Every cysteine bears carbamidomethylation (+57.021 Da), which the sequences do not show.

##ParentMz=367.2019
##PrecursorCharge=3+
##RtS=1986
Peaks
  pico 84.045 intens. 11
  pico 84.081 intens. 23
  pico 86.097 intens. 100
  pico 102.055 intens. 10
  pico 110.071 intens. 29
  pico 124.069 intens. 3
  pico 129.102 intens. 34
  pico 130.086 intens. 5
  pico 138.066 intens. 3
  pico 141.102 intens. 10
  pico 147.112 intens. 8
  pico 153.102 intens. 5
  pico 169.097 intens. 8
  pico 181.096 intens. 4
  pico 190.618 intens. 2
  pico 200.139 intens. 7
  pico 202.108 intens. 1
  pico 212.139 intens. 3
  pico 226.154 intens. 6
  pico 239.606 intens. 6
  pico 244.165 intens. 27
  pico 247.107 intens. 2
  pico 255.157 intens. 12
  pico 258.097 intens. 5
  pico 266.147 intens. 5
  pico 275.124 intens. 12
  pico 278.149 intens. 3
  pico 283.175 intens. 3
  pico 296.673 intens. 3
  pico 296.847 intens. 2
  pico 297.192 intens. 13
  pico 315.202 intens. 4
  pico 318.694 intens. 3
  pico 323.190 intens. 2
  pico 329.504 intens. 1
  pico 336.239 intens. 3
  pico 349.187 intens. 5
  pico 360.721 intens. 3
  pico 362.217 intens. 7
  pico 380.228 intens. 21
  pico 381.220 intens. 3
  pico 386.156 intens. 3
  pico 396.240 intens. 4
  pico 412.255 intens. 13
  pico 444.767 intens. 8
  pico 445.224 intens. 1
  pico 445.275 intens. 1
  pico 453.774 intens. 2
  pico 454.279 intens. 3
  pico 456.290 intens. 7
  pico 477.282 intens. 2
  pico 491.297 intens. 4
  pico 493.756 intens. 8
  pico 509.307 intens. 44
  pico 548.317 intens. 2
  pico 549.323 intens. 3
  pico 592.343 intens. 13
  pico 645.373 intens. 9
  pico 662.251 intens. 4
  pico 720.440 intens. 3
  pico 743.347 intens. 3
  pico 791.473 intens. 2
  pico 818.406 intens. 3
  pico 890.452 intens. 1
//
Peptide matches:
1) IPAKT[+79.9663]PPAPK (confidence 0.99)
Modified residues: phosphorylation on T5 | Elemental formula: C48H83N12O15P | Calculated mass: 1098.5838 Da | Precursor mass error: +0.0 ppm | Precursor neutral mass: 1098.584 Da | Stretches of unproven order: P2-T5
Peak identities: 147.112 [y(1)+], 244.165 [y(2)+], 315.202 [y(3)+], 412.255 [y(4)+], 509.307 [y(5)+], 255.157 [y(5)++], 493.756 [y(9)++], 329.504 [y(9)+++], 129.102 [y(1)-H2O+], 130.086 [y(1)-NH3+], 226.154 [y(2)-H2O+], 297.192 [y(3)-H2O+], 592.343 [y(6)-H3PO4+], 296.673 [y(6)-H3PO4++], 720.440 [y(7)-H3PO4+], 360.721 [y(7)-H3PO4++], 791.473 [y(8)-H3PO4+], 396.240 [y(8)-H3PO4++], 444.767 [y(9)-H3PO4++], 141.102 [internal PA-CO], 169.097 [internal PA], 200.139 [internal AK], 266.147 [internal PPA], 84.081 [imm(K-NH3)], 86.097 [imm(L/I)]

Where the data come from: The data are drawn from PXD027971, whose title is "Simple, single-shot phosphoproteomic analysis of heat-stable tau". Species in the dataset: Macaca mulatta and Rattus norvegicus. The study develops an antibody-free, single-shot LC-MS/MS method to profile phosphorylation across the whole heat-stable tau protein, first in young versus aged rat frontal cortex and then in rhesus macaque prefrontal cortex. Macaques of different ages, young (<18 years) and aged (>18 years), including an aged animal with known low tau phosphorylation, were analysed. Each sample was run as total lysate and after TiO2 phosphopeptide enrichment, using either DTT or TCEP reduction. Sample details: material: dorsolateral prefrontal cortex; time: 7 years of age; age group: young; extract: heat-stable fraction, TiO2 phosphopeptide enrichment. The peptides result from digestion with trypsin. Instrument for these spectra: Q Exactive.